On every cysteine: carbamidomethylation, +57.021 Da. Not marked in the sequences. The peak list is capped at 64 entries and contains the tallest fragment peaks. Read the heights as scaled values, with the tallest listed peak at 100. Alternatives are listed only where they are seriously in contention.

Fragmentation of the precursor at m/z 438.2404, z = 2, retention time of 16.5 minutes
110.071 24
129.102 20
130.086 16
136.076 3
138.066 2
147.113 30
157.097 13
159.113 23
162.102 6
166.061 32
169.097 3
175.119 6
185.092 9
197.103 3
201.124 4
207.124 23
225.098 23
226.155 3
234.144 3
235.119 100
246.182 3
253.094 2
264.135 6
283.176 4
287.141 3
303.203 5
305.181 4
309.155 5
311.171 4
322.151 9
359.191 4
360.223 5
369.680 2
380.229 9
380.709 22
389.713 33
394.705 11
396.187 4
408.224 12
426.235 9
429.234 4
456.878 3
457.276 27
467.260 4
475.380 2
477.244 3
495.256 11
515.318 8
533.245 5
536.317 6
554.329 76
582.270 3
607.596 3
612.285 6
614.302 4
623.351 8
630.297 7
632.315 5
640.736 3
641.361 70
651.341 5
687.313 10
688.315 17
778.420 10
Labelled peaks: 235.12 (b2), 554.33 (y6), 641.36 (y7), 389.71 (y8 2+), 147.11 (y1), 457.28 (y5), 110.07 (imm. H), 207.12 (a2), 225.10 (HS internal), 380.71 (y8-H2O 2+), 129.10 (y1-H2O), 130.09 (y1-NH3), 157.10 (GV internal), 408.22 (PPGGV internal), 778.42 (y8), 185.09 (SP internal), 322.15 (b3), 623.35 (y7-H2O), 630.30 (b7), 612.29 (b7-H2O), 303.20 (y3), 309.16 (PPGG internal), 360.22 (y4), 429.23 (parent-H2O 2+), 311.17 (PGGV internal), 197.10 (HS-CO internal), 246.18 (y2), 287.14 (b6 2+)
Possible sequences:
* PHSPPGGVK [99%]
Modifications: none | Theoretical neutral mass: 874.4661 Da | Mass error: +0.2 ppm | Source protein: CapZ-interacting protein (RCSD1, Q6JBY9) | Organism: Homo sapiens | Residues the ladder does not order: none

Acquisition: Biological source: Homo sapiens. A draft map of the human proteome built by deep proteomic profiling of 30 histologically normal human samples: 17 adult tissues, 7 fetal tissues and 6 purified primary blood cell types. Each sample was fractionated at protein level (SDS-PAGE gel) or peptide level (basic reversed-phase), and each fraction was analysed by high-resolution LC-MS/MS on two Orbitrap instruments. Conditions of this sample: clinical group: histologically normal; time: adult; material: B cells; extract: basic reversed-phase peptide fractionation; method: basic reversed-phase fractionation, LTQ Orbitrap Elite; fraction: 12. Fragmentation method: HCD.